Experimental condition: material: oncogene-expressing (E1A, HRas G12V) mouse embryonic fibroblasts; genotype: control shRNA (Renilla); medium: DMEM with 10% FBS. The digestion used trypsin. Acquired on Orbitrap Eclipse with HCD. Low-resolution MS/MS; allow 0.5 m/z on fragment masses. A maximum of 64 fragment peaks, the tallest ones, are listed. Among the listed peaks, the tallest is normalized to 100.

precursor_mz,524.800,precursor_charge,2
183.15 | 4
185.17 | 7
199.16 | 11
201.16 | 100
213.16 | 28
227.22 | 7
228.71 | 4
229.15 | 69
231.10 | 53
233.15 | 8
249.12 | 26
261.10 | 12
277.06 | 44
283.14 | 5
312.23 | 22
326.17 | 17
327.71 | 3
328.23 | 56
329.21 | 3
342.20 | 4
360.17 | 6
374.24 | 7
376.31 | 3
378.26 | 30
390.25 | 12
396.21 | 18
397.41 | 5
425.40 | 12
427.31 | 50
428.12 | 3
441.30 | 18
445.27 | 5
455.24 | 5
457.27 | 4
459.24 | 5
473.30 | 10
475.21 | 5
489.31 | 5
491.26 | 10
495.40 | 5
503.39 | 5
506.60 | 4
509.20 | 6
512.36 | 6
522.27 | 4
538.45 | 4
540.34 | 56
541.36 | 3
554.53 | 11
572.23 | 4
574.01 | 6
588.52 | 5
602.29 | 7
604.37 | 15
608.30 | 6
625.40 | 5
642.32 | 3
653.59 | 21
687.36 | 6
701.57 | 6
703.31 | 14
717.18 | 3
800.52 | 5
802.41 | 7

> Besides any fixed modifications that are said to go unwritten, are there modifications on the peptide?
No, none.

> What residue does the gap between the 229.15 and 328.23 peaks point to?
The two peaks differ by 99.08; this matches valine (V), residue mass 99.07.

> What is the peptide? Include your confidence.
DLVVLLFET (confidence 99%)

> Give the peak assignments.
201.16 [a2], 229.15 [b2], 231.10 [y2-H2O], 249.12 [y2], 328.23 [b3], 378.26 [y3-H2O], 396.21 [y3], 397.41 [y3 isotope], 427.31 [b4], 428.12 [b4 isotope], 491.26 [y4-H2O], 509.20 [y4], 512.36 [a5], 522.27 [b5-H2O], 540.34 [b5], 541.36 [b5 isotope], 604.37 [y5-H2O], 653.59 [b6], 800.52 [b7], 802.41 [y7-H2O]

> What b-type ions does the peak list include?
b2, b3, b4, b5, b6 and b7.

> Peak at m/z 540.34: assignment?
The ion b5 gives the peak at m/z 540.34; it corresponds to the first 5 residues (DLVVL), charge 1+.

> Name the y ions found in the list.
y2, y3 and y4.

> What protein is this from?
Heat shock protein HSP 90-beta (Hsp90ab1, P11499), residues 653 to 661.